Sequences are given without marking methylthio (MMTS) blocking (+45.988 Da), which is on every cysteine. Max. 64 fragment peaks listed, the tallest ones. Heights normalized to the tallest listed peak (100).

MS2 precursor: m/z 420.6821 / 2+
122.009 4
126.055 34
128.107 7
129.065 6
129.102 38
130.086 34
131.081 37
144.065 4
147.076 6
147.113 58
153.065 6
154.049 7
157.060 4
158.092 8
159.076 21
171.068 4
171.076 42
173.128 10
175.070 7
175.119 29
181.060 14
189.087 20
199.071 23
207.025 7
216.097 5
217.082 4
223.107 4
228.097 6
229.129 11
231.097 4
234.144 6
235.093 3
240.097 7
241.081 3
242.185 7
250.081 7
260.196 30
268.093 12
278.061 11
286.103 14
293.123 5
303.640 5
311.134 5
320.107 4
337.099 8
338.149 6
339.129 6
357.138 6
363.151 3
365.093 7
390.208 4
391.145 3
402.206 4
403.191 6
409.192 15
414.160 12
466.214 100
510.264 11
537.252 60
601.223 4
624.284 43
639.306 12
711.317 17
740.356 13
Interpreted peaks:
ion	m/z
int AG	129.065
y1-H2O	129.102
y1-NH3	130.086
int SA-CO	131.081
int SS-CO	147.076
y1	147.113
int SS-H2O	157.060
int SA	159.076
int SS	175.070
a2	189.087
b2-H2O	199.071
int GC	207.025
int SAG	216.097
b2	217.082
y2-H2O	242.185
y2	260.196
int AGC	278.061
b3-H2O	286.103
y6-H2O++	303.640
int GCL	320.107
b4-H2O	357.138
int SAGC	365.093
int AGCL	391.145
y3	409.192
b5-H2O	414.160
y4	466.214
y5	537.252
y6	624.284
y7	711.317
Interpretation: ESSAGCLK - high
Modifications: only the fixed ones | Calculated monoisotopic mass: 839.3517 Da | Matched intensity: 65% | Bonds covered: 7 of 7 | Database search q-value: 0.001 | Precursor neutral mass: 839.350 Da | Residues the ladder does not order: none

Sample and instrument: Species: Marchantia polymorpha. The protease used was trypsin. MS/MS on Orbitrap Exploris 480, fragmentation by HCD.